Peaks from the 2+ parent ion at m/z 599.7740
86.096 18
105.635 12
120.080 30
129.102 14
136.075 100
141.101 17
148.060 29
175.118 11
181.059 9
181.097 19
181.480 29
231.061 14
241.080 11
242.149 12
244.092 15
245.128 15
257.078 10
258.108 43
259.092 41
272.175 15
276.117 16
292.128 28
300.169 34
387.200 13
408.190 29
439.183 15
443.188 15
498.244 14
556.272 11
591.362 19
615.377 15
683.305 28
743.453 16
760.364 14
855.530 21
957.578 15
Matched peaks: [(86.096, "immonium L/I"), (120.080, "immonium F"), (136.075, "immonium Y"), (148.060, "y1"), (245.128, "internal PF"), (258.108, "y2-H2O"), (259.092, "y2-NH3"), (272.175, "a2"), (276.117, "y2"), (292.128, "internal YQ"), (300.169, "b2"), (387.200, "b3"), (408.190, "internal PFY"), (439.183, "y3"), (498.244, "b4-H2O"), (683.305, "y5"), (760.364, "b6")]
Best hit: IWSEPFYQE
Match confidence: very strong, 99%
Alternative assignments: nothing close
Calculated monoisotopic mass: 1197.5342 Da | Precursor mass error: -0.7 ppm | Matched intensity: 63% | Backbone bonds with an ion: 6 of 8 | From protein: DNA-dependent protein kinase catalytic subunit (PRKDC, P78527) | Neutral mass: 1197.533 Da | Termini: one end was not made by the enzyme

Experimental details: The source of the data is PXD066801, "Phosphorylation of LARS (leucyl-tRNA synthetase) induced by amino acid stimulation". The biological material was derived from Homo sapiens. Conditions of this sample: strain: HEK293T; material: cells; genotype: overexpression of FLAG-tagged LARS; extract: anti-FLAG affinity purification, in-gel digest of LARS band. Enzyme: trypsin. Recorded on Orbitrap Eclipse.